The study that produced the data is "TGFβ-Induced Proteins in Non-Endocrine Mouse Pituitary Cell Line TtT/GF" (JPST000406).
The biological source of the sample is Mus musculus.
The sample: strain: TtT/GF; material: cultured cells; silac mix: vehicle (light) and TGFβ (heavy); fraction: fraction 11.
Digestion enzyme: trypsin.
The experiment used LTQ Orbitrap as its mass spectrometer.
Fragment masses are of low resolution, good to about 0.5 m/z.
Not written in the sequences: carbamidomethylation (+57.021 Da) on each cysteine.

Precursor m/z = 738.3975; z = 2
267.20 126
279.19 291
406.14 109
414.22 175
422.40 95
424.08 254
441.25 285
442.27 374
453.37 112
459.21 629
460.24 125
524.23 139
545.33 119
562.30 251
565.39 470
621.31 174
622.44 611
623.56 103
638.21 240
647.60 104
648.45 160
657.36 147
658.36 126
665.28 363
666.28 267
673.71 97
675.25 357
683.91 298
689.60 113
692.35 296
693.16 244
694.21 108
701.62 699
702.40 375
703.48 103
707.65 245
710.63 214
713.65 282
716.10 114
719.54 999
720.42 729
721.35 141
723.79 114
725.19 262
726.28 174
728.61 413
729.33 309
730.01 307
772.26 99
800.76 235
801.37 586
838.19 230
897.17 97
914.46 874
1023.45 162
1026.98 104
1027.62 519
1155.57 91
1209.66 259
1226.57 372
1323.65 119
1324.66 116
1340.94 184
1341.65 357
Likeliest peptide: K[Label:13C(6)]DAQILYNAGENK[Label:13C(6)]
Certainty: 0.99
Not ruled out: n/a
Modifications: a heavy SILAC label on K1 and a heavy SILAC label on K13; Theoretical neutral mass: 1474.7819 Da; Intensity explained: 31%; Backbone bonds with an ion: 11 of 12; Protein: Annexin A3 (Anxa3, O35639); Position in protein: 177-189; Precursor neutral mass: 1474.780 Da
Annotated peaks: 267.20 y2; 453.37 y4; 524.23 y5; 545.33 b5-NH3; 562.30 b5; 621.31 y6-NH3; 638.21 y6; 657.36 b6-H2O; 675.25 b6; 729.33 p-H2O^2+; 801.37 y7; 914.46 y8; 1023.45 b9; 1027.62 y9; 1155.57 y10; 1209.66 b11; 1226.57 y11; 1323.65 b12; 1341.65 y12